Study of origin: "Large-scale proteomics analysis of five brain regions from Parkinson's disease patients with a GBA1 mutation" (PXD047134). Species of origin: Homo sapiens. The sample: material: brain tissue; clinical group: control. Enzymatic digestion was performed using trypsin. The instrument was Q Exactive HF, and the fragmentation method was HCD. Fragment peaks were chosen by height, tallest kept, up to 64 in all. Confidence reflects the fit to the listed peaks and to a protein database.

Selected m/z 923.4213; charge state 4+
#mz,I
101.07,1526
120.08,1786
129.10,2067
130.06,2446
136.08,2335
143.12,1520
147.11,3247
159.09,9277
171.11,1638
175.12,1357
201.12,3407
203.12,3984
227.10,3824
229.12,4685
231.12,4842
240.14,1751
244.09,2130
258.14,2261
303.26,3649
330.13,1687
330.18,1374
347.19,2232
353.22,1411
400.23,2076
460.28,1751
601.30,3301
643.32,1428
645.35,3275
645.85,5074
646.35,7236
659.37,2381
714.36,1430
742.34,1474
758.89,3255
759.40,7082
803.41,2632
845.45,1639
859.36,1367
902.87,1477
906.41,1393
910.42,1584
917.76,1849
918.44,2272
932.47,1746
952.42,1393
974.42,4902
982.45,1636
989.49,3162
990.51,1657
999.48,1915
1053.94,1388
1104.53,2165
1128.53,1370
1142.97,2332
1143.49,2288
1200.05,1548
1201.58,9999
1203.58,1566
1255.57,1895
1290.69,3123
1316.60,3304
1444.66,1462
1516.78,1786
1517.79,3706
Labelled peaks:
imm Q: 101.07
y1-H2O: 129.10
imm Y: 136.08
y1: 147.11
imm W: 159.09
a2: 203.12
b2: 231.12
int. QD: 244.09
y2-H2O: 258.14
b3: 330.18
y3: 347.19
y4: 460.28
y11(2+): 601.30
b7: 643.32
y6: 659.37
b8: 714.36
y7: 845.45
y8: 932.47
b20(2+): 974.42
y9: 989.49
y18-NH3(2+): 999.48
y10: 1104.53
y11: 1201.58
y12: 1316.60
y13: 1444.66
What it could be:
1. MVVGGAQAGDAGTYHC[Carbamidomethyl]TAAEWIQDPDGSWAQIAEK (fairly confident)
Mods: carbamidomethylation on C16
Monoisotopic mass: 3689.6515 Da
Explained intensity: 44%
Source protein: Immunoglobulin superfamily member 8 (IGSF8, Q969P0)
Location: 255-289
Protein's organism: Homo sapiens
Measured neutral mass: 3689.656 Da